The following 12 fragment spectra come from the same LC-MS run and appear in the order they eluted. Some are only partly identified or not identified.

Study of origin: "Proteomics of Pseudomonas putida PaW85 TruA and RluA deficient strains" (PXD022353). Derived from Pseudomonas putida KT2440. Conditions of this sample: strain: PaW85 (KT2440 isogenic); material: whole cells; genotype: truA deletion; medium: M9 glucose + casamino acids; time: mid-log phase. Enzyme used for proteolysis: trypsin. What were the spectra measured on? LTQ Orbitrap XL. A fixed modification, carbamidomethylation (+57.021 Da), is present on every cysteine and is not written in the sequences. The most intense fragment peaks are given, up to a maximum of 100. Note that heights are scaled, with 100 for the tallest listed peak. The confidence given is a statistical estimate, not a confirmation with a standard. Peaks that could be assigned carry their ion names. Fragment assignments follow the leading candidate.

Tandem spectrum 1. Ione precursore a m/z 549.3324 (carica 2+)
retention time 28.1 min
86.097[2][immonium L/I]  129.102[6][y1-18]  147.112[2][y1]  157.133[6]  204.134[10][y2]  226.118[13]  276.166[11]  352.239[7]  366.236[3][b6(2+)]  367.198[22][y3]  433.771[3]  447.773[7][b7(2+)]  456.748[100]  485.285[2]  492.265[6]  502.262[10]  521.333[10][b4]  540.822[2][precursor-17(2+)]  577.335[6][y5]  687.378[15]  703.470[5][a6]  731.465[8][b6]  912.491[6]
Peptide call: RVKHPIYGK
Probability: 99%
Modified residues: none
Share of listed intensity explained: 32%
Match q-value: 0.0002
Species: Pseudomonas putida
Observed mass: 1096.650 Da

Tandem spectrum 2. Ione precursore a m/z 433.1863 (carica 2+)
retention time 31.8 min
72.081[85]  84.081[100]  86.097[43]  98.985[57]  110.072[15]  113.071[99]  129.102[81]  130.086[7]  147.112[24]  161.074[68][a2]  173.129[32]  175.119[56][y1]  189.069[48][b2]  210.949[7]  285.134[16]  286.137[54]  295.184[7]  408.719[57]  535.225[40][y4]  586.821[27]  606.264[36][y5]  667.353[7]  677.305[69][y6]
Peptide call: GMAAACER
Probability: 99%
Modified residues: only the fixed ones
Share of listed intensity explained: 31%
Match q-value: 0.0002
Species: Pseudomonas putida
Observed mass: 864.358 Da

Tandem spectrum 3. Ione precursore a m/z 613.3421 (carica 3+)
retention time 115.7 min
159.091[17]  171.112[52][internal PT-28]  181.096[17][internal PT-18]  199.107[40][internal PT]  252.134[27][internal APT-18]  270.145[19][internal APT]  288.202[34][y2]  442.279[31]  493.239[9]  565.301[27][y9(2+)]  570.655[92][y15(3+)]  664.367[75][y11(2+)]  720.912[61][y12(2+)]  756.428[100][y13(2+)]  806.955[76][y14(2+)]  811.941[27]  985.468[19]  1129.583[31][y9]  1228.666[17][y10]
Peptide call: GAPTALVVNQENKVELR
Probability: 90%
Modified residues: none
Share of listed intensity explained: 87%
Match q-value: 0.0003
Species: Pseudomonas putida
Observed mass: 1837.004 Da

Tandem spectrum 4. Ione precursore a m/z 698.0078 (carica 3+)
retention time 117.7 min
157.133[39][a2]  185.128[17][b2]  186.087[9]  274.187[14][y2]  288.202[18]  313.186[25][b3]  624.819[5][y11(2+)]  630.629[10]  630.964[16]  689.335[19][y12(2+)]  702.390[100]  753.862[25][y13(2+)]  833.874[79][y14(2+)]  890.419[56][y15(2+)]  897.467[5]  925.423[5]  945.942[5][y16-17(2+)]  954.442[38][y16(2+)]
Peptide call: AIQLCEEGESPRGYVEVR
Probability: 90%
Modified residues: only the fixed ones
Share of listed intensity explained: 66%
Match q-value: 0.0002
Observed mass: 2091.002 Da

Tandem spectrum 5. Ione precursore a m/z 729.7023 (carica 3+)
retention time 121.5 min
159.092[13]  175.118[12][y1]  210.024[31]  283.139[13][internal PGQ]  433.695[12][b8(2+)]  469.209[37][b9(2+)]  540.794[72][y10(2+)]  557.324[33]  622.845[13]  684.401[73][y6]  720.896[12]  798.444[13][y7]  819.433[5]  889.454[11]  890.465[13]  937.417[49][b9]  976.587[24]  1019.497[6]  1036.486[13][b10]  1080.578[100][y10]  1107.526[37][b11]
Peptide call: M[Oxidation]NAAHPEVAVAPGQNPGELLR
Probability: 90%
Modified residues: oxidation on M1
Share of listed intensity explained: 73%
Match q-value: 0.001
Species: Pseudomonas putida
Observed mass: 2186.085 Da

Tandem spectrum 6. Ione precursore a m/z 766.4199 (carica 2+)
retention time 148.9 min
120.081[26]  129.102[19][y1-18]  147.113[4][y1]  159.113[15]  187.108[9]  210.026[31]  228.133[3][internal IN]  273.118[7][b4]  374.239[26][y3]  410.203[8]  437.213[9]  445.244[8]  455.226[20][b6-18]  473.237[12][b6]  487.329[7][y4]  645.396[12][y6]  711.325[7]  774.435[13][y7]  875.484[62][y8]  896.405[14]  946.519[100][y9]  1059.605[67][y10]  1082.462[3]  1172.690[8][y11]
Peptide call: AGGSSLLATESAINLK
Probability: 75%
Close rivals: AGGSSLLATESALNLK, probability 25%
I/L variants: identical fragment masses.
Observed mass: 1530.825 Da

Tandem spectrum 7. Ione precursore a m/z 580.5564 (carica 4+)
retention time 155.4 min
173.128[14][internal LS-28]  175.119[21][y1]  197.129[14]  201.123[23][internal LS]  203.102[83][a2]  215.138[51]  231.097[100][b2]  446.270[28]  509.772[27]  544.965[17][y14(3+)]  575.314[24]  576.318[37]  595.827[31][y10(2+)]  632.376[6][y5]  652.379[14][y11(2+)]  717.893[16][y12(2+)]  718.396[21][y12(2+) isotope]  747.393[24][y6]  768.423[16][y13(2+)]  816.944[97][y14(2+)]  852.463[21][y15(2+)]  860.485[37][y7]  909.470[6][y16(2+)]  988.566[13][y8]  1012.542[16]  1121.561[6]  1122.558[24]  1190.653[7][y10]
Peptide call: TELSANAPTMIAMKIDTDKIR
Probability: 99%
Modified residues: none
Share of listed intensity explained: 71%
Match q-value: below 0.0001
Species: Pseudomonas putida
Observed mass: 2318.196 Da

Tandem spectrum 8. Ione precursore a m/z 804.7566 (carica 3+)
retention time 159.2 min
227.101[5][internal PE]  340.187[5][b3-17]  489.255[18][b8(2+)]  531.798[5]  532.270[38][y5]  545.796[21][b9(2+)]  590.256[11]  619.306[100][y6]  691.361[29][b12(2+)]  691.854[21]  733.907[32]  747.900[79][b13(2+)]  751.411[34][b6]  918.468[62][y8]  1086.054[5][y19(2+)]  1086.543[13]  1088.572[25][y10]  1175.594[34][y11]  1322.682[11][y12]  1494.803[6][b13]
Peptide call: LKDKEHPELFSGLIWSGEQAK
Probability: 99%
Modified residues: none
Share of listed intensity explained: 85%
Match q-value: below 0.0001
Species: Pseudomonas putida
Observed mass: 2411.248 Da

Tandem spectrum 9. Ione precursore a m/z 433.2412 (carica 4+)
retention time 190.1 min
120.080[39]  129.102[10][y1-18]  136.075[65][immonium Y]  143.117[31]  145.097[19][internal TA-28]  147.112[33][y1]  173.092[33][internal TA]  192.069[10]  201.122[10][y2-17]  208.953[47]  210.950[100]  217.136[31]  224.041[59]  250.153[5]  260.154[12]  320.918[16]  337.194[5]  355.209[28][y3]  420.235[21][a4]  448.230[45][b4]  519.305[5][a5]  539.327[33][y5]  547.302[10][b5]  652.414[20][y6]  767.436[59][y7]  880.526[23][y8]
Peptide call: GRYAVTAMLDLALHAK
Probability: 99%
Modified residues: none
Share of listed intensity explained: 54%
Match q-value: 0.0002
Species: Pseudomonas putida
Observed mass: 1728.936 Da

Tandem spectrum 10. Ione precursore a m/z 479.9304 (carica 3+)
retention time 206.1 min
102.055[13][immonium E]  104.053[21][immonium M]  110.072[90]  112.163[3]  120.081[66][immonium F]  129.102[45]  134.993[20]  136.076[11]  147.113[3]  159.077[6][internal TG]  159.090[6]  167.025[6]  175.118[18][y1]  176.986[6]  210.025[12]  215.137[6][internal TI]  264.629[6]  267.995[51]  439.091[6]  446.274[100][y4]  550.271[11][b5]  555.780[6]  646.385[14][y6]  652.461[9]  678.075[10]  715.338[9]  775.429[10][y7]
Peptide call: MFTGIIESIGTIR
Probability: 90%
Modified residues: none
Share of listed intensity explained: 47%
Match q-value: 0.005
Species: Pseudomonas putida
Observed mass: 1436.769 Da

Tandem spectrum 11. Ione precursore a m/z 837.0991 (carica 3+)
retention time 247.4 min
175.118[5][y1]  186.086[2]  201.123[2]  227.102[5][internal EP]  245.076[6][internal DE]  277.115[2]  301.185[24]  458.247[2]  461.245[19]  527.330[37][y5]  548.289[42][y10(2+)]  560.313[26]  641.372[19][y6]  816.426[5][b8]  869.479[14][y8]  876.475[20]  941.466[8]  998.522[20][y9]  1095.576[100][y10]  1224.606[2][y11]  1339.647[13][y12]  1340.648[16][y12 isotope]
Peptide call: LFDAAVQAVAALDEPEDLNPLAAR
Probability: 90%
Modified residues: none
Share of listed intensity explained: 73%
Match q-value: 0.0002
Species: Pseudomonas putida
Observed mass: 2508.275 Da

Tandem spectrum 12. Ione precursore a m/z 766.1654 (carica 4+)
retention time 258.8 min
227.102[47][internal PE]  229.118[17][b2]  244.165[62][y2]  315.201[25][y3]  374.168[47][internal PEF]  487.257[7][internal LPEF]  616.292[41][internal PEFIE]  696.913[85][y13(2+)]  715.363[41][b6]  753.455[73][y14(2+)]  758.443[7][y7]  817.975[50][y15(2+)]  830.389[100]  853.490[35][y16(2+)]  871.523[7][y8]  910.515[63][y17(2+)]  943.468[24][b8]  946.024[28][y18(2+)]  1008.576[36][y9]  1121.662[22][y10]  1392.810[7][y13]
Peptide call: DLPEFIEVDLANAEIGTIIHLSDLKAPK
Probability: 99%
Modified residues: none
Share of listed intensity explained: 88%
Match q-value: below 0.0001
Species: Pseudomonas putida
Observed mass: 3060.632 Da